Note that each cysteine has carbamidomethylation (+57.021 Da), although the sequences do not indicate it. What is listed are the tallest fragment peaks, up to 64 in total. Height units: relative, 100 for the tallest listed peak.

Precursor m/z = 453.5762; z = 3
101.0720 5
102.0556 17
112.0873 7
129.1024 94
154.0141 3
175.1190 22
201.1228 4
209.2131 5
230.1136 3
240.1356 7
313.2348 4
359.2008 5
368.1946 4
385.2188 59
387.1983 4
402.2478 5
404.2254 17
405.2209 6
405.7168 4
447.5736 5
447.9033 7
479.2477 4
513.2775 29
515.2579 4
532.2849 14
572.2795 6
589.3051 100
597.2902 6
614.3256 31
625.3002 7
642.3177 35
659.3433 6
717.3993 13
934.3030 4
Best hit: RLDQEKGQTQR (99%)
Molecular formula: C54H95N21O20 | Calculated monoisotopic mass: 1357.7062 Da | Backbone bonds with an ion: 7 of 10 | Neutral mass: 1357.707 Da | Residues whose order the peaks leave open: R1-D3, T9-Q10
Marked peaks: 175.1190 [y1], 404.2254 [y3], 532.2849 [y4], 589.3051 [y5], 717.3993 [y6], 359.2008 [y6++], 385.2188 [b3], 513.2775 [b4], 642.3177 [b5], 387.1983 [y3-NH3], 515.2579 [y4-NH3], 572.2795 [y5-NH3], 368.1946 [b3-NH3], 405.2209 [b7-H2O++], 614.3256 [a5], 447.5736 [parent-H2O+++], 447.9033 [parent-NH3+++], 230.1136 [internal QT], 101.0720 [Imm-Q], 102.0556 [Imm-E], 112.0873 [Imm-R-NH3]

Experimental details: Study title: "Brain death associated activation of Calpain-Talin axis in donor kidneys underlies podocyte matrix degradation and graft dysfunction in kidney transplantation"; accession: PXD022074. The sample was taken from Homo sapiens. Recorded for this sample: run type: fraction series; material: kidney cortex biopsy, pooled; fraction: gel slice 10. The enzyme used for digestion was trypsin. Mass spectrometer used: Q Exactive HF.